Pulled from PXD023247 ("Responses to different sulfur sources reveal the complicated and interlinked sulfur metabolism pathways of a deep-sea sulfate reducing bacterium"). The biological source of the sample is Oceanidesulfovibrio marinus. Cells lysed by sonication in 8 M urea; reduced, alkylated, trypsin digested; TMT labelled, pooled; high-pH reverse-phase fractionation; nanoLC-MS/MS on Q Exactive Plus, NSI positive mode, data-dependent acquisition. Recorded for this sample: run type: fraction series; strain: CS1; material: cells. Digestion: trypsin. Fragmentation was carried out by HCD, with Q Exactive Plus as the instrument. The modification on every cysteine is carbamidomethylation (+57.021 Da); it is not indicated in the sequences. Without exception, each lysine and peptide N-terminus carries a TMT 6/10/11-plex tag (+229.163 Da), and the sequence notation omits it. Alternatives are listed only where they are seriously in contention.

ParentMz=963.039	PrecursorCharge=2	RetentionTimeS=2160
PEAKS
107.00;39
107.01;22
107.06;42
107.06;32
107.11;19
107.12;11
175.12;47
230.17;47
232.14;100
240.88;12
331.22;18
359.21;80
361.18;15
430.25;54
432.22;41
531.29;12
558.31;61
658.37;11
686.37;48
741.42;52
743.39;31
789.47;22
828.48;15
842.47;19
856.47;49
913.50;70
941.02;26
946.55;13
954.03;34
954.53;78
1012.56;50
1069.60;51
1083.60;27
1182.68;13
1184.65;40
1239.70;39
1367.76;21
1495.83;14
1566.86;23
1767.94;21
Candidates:
1. EAQQGLGVATPLVAEGR [near certain, 99%]
Elemental formula: C80[13C]4H142N23[15N]O27; Calculated mass: 1924.0581 Da; Explained intensity: 77%; Backbone bonds with an ion: 14 of 16; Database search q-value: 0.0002; Observed mass: 1924.063 Da; Stretches of unproven order: G7-V8, P11-L12
Fragment annotation: y2+ at 232.14, b1+ at 359.21, p-NH3++ at 954.53, b3+ at 558.31, b2+ at 430.25, y7+ at 741.42, y11+ at 1069.60, b8+ at 1012.56, b6+ at 856.47, b4+ at 686.37, y1+ at 175.12, intact tag at 230.17, y4+ at 432.22, b10+ at 1184.65, y13+ at 1239.70, p-H2O++ at 954.03, b5+ at 743.39, b9+ at 1083.60, y16+ at 1566.86, y14+ at 1367.76, y8+ at 842.47, a1+ at 331.22, a6+ at 828.48, y3+ at 361.18, y15+ at 1495.83, y12+ at 1182.68, y5+ at 531.29, a4+ at 658.37